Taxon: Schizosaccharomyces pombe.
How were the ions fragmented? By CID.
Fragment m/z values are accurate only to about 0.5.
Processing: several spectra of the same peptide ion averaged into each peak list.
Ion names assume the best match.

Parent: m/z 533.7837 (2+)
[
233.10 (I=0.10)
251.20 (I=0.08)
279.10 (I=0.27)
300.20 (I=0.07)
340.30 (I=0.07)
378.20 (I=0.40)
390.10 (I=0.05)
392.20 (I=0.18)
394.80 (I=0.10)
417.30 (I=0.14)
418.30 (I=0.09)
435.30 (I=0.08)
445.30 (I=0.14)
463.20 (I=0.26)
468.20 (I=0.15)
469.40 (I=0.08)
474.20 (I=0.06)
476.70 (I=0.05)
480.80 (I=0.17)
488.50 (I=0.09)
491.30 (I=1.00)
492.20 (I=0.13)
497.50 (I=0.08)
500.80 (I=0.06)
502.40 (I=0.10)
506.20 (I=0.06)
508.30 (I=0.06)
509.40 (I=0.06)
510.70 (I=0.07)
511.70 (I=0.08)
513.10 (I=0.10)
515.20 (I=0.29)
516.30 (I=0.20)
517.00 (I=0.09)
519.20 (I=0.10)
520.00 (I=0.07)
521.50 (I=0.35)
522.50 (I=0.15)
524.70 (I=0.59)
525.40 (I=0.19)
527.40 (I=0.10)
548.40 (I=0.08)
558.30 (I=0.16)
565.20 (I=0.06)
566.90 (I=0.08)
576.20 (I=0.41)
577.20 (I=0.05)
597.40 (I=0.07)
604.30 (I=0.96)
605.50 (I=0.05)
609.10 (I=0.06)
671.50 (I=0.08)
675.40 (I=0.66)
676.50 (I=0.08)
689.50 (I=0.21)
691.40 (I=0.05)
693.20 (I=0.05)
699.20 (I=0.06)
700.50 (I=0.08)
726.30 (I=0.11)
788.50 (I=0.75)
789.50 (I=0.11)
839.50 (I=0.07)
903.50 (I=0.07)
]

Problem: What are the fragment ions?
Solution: 378.20 is y3, 491.30 is y4, 604.30 is y5, 675.40 is y6, 788.50 is y7, 394.80 is y7^2+, 903.50 is y8, 279.10 is b2, 392.20 is b3, 463.20 is b4, 576.20 is b5, 689.50 is b6, 474.20 is y4-17, 445.30 is b4-18, 558.30 is b5-18, 671.50 is b6-18, 251.20 is a2, 548.40 is a5, 524.70 is precursor-18^2+, 492.20 is y4 M+1, 577.20 is b5 M+1, 676.50 is y6 M+1, 789.50 is y7 M+1

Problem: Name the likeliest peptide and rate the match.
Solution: YDLALIC[Carbamidomethyl]AK
Confidence: 99%

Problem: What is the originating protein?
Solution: Uncharacterized protein C31F10.16 (SPBC31F10.16, P87317), residues 291 to 299.

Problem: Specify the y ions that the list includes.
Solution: y3, y4, y5, y6, y7 and y8.